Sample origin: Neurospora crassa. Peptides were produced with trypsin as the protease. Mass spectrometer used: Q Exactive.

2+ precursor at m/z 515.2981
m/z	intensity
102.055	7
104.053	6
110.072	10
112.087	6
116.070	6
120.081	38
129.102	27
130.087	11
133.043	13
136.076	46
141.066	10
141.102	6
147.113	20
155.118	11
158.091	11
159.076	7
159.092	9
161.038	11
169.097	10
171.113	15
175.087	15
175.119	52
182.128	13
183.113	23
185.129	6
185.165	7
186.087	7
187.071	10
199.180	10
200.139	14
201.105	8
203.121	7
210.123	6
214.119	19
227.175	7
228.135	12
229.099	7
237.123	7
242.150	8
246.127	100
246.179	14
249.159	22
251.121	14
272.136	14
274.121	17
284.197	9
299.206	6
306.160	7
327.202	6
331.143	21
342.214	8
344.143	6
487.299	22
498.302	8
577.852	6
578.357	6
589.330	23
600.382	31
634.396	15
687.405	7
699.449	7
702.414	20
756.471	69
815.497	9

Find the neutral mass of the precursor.
Computed: 1028.582 Da. Method: (m/z − 1.00728) × 2.

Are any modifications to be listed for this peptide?
Yep: carbamidomethylation on C1.

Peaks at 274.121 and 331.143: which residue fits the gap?
For a gap of 57.022, the match is glycine (G), with residue mass 57.021.

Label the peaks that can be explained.
175.119 y1 +R, 487.299 y5, 600.382 y6 +L, 699.449 y7 +V, 756.471 y8 +G, 274.121 b2 +C(+57.02)I, 331.143 b3 +G, 158.091 y1-NH3, 342.214 y3-NH3, 133.043 a1, 246.127 a2, 242.150 int. LGA, 327.202 int. GVLG, 112.087 immonium R-NH3

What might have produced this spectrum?
C(+57.02)IGVLGALAR
Reliability: 99%
Close rivals: -

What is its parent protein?
SYO1-like TPR repeats domain-containing protein (NCU07714, Q7S9J2), residues 569 to 578.

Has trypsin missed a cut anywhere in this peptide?
None were missed.